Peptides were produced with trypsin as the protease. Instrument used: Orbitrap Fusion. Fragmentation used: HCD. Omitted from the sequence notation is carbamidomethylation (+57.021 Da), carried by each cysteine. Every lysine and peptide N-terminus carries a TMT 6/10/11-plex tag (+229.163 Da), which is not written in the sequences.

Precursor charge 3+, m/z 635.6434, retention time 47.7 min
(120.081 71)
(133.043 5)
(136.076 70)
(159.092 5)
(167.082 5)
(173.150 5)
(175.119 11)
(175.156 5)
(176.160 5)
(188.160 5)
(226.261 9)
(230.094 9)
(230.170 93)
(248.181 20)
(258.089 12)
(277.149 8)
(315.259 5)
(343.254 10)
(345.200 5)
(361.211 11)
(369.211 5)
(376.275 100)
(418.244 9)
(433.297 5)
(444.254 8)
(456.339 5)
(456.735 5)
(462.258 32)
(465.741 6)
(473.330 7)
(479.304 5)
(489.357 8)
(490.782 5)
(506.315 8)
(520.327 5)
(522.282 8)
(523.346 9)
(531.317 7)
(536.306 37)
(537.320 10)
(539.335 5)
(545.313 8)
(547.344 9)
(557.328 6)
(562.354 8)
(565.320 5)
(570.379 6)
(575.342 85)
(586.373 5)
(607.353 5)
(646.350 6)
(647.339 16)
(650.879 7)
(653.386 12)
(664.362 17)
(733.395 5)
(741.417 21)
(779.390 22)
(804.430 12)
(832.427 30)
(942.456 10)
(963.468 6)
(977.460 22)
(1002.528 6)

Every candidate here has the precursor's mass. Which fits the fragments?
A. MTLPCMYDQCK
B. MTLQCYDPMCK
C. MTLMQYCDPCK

A
Matched b and y ions by option: 10 for A, 5 for B and 5 for C.

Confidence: 0.99
Peak assignments: y1 376.275, whole tag 230.170, b3 575.342, immonium Y 136.076, y2 536.306, b2 462.258, b5 832.427, y4 779.390, y3 664.362, y3-NH3 647.339, internal PC 258.089, a5 804.430, b1 361.211, y5 942.456, internal PC-CO 230.094, a3 547.344, y3-H2O 646.350, b6 963.468, b3-H2O 557.328, immonium C(cam) 133.043